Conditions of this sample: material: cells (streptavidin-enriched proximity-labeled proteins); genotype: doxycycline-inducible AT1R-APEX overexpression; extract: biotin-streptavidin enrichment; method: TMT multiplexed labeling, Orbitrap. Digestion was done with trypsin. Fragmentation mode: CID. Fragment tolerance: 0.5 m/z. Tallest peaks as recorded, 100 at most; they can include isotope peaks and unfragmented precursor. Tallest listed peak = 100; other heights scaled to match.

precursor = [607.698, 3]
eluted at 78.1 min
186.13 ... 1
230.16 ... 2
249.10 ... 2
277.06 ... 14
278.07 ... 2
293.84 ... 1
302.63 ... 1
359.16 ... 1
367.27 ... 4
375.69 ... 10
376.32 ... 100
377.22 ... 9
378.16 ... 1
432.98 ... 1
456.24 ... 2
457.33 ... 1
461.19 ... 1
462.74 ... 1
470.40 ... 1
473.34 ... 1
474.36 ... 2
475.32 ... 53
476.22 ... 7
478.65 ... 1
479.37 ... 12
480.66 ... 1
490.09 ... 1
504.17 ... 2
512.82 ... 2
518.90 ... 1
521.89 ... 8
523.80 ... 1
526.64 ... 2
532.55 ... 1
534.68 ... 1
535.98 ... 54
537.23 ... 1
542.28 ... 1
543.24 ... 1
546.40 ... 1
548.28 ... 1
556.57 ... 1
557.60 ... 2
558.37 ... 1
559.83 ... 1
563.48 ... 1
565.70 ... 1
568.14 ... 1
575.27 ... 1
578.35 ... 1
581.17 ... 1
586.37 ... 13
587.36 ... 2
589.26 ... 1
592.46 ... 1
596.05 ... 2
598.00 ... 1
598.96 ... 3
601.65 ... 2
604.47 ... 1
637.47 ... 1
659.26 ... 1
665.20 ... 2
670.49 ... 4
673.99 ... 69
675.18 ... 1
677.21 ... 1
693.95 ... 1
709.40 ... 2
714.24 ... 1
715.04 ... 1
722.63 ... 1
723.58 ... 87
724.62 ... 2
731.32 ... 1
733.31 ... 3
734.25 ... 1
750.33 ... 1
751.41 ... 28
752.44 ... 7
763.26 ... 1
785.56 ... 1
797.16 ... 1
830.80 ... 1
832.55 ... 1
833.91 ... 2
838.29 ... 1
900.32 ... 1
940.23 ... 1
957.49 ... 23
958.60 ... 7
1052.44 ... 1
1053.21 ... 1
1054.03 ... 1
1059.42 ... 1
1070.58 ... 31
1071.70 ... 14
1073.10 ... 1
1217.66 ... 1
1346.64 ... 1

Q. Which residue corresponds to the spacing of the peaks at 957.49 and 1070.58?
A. The gap equals 113.09 and corresponds to leucine or isoleucine (L/I), which has a residue mass of 113.08.

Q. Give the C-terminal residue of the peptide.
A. Lysine, symbol K.

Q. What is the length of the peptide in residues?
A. Residues: 12.

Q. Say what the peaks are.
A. 376.32 (y1 +K[TMT6plex]); 475.32 (y2 +V); 751.41 (y4 +FE); 670.49 (b4); 957.49 (b7 +DDG); 479.37 (b7²⁺); 1070.58 (b8 +I); 535.98 (b8²⁺); 673.99 (b10²⁺ +FE); 723.58 (b11²⁺ +V); 586.37 (y3-H2O); 733.31 (y4-H2O); 526.64 (b8-H2O²⁺); 601.65 (precursor-H2O³⁺); 377.22 (y1+i); 476.22 (y2+i); 734.25 (y4-H2O+i); 752.44 (y4+i); 958.60 (b7+i); 1071.70 (b8+i)

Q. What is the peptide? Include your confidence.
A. [TMT6plex]-ILTIDDGIFEVK[TMT6plex]
Certainty: 0.99
Alternatives: none close

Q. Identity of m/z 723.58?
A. The annotation at m/z 723.58 is b11²⁺, which stands for the first 11 residues (ILTIDDGIFEV), charge 2+.